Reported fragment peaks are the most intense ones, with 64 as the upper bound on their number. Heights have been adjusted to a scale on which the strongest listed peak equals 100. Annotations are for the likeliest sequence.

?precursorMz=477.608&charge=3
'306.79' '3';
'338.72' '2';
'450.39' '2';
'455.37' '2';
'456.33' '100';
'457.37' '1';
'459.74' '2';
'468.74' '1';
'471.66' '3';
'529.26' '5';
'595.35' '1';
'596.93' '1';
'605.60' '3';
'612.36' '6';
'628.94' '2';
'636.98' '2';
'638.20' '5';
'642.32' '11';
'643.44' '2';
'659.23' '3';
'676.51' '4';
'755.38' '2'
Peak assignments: nothing assigned
Ranking: unidentified
Measured neutral mass: 1429.802 Da

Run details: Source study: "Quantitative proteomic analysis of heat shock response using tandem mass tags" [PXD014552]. Taxonomy: Saccharomyces cerevisiae. Sample details: run type: fraction series; method: TMT 2-plex, multinotch SPS-MS3, Orbitrap Fusion; fraction: fraction 20. Expect fragment mass errors of up to 0.5 m/z.